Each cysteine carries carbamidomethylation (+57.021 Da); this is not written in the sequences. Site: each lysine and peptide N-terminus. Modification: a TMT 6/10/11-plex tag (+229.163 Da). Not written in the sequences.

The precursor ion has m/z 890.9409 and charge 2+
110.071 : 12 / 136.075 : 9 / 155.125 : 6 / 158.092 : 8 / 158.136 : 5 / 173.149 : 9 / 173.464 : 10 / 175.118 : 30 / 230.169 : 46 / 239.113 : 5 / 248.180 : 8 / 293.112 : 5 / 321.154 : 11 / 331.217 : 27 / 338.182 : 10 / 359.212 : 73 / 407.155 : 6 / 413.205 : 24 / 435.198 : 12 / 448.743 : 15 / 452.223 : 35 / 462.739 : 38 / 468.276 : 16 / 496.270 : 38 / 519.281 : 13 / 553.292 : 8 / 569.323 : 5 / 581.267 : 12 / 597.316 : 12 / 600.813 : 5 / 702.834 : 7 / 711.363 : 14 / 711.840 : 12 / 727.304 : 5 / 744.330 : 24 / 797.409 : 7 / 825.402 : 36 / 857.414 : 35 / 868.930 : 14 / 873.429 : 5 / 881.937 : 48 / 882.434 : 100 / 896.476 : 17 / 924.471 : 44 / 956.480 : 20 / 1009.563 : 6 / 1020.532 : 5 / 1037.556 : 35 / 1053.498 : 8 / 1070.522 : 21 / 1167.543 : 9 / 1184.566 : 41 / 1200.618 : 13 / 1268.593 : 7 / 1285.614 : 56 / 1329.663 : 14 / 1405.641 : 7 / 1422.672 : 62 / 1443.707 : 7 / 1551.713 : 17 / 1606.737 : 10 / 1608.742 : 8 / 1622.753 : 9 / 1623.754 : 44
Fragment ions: 175.118 y1+ | 338.182 y2+ | 452.223 y3+ | 581.267 y4+ | 744.330 y5+ | 857.414 y6+ | 956.480 y7+ | 1070.522 y8+ | 1184.566 y9+ | 1285.614 y10+ | 1422.672 y11+ | 711.840 y11++ | 359.212 b1+ | 496.270 b2+ | 597.316 b3+ | 711.363 b4+ | 825.402 b5+ | 924.471 b6+ | 462.739 b6++ | 1037.556 b7+ | 519.281 b7++ | 1200.618 b8+ | 600.813 b8++ | 1329.663 b9+ | 1443.707 b10+ | 158.092 y1-NH3+ | 321.154 y2-NH3+ | 435.198 y3-NH3+ | 727.304 y5-NH3+ | 1053.498 y8-NH3+ | 1167.543 y9-NH3+ | 1268.593 y10-NH3+ | 1405.641 y11-NH3+ | 702.834 y11-H2O++ | 1020.532 b7-NH3+ | 331.217 a1+ | 468.276 a2+ | 569.323 a3+ | 797.409 a5+ | 896.476 a6+ | 1009.563 a7+ | 881.937 prec-H2O++ | 882.434 prec-NH3++ | 239.113 internal-HT | 293.112 internal-YE | 407.155 internal-YEN | 110.071 immonium H | 136.075 immonium Y | 230.169 tag ion
Matches:
* EHTNNVLYENYR, probability 99%
Formula: C75[13C]4H118N21[15N]O25
Theoretical neutral mass: 1779.8743 Da
Precursor error: -4.0 ppm
Matched intensity: 85%
Backbone bonds with an ion: 11 of 11
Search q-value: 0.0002
Organism: Chaetomium thermophilum
Order not fixed by the main ion series: none

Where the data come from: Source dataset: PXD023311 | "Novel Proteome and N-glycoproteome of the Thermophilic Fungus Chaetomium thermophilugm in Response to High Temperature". Organism(s): Thermochaetoides thermophila. The sample: strain: CGMCC 3.17990; material: mycelium; medium: CCM medium; time: 3 days growth; temperature: 30, 50 and 55 °C mixed in one TMT set; fraction: 10. Proteins were proteolysed with trypsin. Setup: Q Exactive Plus, HCD.